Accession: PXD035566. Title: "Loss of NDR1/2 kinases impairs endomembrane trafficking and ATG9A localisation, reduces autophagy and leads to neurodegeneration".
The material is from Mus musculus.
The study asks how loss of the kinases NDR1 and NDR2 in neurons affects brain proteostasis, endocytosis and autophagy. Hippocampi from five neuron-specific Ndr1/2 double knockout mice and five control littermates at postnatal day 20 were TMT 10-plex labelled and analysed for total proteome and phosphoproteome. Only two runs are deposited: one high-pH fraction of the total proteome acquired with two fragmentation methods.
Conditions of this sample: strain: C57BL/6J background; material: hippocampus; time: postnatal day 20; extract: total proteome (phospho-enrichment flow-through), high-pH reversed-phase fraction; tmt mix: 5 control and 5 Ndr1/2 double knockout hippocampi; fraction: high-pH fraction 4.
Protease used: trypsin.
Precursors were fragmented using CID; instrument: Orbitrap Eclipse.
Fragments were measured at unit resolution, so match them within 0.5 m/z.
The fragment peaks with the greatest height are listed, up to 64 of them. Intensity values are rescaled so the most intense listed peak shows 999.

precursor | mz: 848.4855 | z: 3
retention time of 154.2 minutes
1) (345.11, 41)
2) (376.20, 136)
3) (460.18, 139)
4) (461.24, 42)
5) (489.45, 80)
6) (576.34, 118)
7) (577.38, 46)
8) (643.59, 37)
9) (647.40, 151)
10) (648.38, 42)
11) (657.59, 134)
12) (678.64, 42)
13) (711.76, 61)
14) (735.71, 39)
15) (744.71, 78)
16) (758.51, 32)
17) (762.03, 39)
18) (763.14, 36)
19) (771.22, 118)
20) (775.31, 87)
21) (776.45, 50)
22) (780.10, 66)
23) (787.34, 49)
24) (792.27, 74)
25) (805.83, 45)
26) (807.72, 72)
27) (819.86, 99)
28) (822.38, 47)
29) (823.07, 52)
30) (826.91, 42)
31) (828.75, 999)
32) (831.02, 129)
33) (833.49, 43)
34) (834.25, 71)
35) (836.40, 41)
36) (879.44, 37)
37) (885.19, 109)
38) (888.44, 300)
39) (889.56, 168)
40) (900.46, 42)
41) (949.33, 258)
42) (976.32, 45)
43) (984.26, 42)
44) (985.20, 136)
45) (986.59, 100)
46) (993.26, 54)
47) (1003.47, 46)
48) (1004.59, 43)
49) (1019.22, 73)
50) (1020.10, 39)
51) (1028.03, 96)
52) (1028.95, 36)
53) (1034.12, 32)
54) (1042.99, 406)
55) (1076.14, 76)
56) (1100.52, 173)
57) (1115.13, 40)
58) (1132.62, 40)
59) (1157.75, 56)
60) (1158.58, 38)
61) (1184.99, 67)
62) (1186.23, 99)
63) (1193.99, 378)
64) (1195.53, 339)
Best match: (tmt)-DDITLLRQEVQDLQASLK(tmt)
How sure: 99%
Also possible: n/a
Modified residues: a TMT 6/10/11-plex tag on the N-terminus and a TMT 6/10/11-plex tag on K18
Theoretical neutral mass: 2542.4372 Da
Precursor error: -1.0 ppm
Intensity explained: 58%
Species: Mus musculus
Neutral mass: 2542.435 Da
What each peak is: 345.11 b1; 376.20 y1; 460.18 b2; 461.24 b2 isotope; 489.45 y2; 576.34 y3; 577.38 y3 isotope; 647.40 y4; 657.59 b9²⁺; 771.22 b11²⁺; 775.31 y5; 776.45 y5 isotope; 787.34 b5; 819.86 b12-NH3²⁺ or b12-H2O²⁺; 822.38 y12²⁺; 828.75 b12²⁺; 885.19 b13²⁺; 888.44 y6; 889.56 y6 isotope; 900.46 b6; 949.33 b14²⁺; 1003.47 y7; 1028.03 b16²⁺; 1042.99 y16²⁺; 1100.52 y17²⁺